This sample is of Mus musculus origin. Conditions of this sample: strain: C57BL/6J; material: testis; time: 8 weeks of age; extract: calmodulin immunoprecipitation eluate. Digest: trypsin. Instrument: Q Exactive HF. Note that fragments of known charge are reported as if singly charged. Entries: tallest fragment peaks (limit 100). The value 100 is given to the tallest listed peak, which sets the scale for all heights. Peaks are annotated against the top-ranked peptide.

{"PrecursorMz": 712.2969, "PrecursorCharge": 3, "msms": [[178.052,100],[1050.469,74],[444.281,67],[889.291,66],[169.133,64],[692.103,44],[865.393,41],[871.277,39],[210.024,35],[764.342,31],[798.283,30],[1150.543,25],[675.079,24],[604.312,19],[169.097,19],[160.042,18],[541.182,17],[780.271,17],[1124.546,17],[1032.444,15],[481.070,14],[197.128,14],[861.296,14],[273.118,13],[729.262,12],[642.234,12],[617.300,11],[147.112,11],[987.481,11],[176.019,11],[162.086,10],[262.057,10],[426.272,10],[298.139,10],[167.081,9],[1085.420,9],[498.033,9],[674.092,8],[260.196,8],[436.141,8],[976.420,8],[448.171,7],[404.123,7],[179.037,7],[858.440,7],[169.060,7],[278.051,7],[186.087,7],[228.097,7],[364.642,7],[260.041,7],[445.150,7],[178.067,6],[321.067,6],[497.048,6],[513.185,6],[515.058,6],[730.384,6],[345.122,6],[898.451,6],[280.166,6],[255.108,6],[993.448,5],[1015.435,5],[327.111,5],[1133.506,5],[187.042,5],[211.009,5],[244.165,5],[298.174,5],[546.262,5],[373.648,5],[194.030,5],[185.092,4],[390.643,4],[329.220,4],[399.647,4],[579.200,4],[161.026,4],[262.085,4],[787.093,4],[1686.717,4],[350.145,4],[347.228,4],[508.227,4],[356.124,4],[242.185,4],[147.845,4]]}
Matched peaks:
y1 147.112
y2 260.196
y3 347.228
y4 444.281
y5 604.312
y6 764.342
y7 865.393
y8 993.448
y9 1050.469
b3 404.123
b4 541.182
b5 642.234
b6 729.262
b7 889.291
b7++ 445.150
b9 1085.420
y2-H2O 242.185
y3-H2O 329.220
y4-H2O 426.272
y8-NH3 976.420
b7-H2O 871.277
b7-H2O++ 436.141
a4 513.185
a7 861.296
int. PSL-H2O 280.166
int. PSL 298.174
int. SC[Carbamidomethyl]P-H2O 327.111
int. SC[Carbamidomethyl]P 345.122
Putative peptide: C[Carbamidomethyl]DQHTSC[Carbamidomethyl]PVGQTC[Carbamidomethyl]C[Carbamidomethyl]PSLK (prob. 0.99)
Formula: C83H135N27O31S4 | Calculated monoisotopic mass: 2133.8700 Da | Intensity explained: 41% | Cleavages seen: 14 of 17 | Protein match: Progranulin (Grn, P28798) | Position in protein: 442-459 | Organism: Mus musculus | Precursor neutral mass: 2133.869 Da | Order not fixed by the main ion series: C1-Q3, P8-V9